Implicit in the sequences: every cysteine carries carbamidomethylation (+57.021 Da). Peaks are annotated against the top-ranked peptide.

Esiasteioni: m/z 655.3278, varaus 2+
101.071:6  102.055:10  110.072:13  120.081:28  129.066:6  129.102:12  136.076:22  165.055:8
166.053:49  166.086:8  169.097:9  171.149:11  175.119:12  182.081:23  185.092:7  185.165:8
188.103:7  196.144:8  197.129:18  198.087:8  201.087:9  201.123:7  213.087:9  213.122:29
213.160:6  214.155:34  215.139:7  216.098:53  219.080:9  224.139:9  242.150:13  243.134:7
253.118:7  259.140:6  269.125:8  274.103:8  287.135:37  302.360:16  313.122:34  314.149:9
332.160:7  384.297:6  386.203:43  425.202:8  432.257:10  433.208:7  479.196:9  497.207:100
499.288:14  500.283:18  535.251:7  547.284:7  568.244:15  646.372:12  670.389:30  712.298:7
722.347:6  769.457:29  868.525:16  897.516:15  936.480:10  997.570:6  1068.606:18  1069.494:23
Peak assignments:
| m/z | ion |
|---|---|
| 166.053 | y(1) |
| 313.122 | y(2) |
| 497.207 | y(4) |
| 568.244 | y(5) |
| 712.298 | y(7) |
| 216.098 | b(2) |
| 287.135 | b(3) |
| 386.203 | b(4) |
| 499.288 | b(5) |
| 102.055 | y(1)-CH4SO |
| 433.208 | y(4)-CH4SO |
| 479.196 | y(4)-H2O |
| 198.087 | b(2)-H2O |
| 269.125 | b(3)-H2O |
| 188.103 | a(2) |
| 259.140 | a(3) |
| 169.097 | int(AP) |
| 185.092 | int(PS) |
| 185.165 | int(VI-CO) |
| 213.160 | int(VI) |
| 314.149 | int(PSF-H2O) |
| 332.160 | int(PSF) |
| 120.081 | immonium F |
Proposed sequence: NTAVIVGSAPSFM[Oxidation]
Chance of being right: 99%
Elemental formula: C57H92N14O19S; Calculated mass: 1308.6384 Da; Mass error: +2.0 ppm; Bond coverage: 9 of 12; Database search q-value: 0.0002; Protein: Probable sphingosine-1-phosphate lyase (lpg2176, Q5ZTI6); Location: 290-302; Species: Legionella pneumophila; Order not shown by the fragments: N1-T2, G7-S8, P10-S11

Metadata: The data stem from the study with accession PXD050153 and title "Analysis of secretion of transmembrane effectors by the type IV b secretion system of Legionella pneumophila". This sample is of Legionella pneumophila origin. Protein cleavage by trypsin. Fragmentation was carried out by HCD, with Q Exactive as the instrument.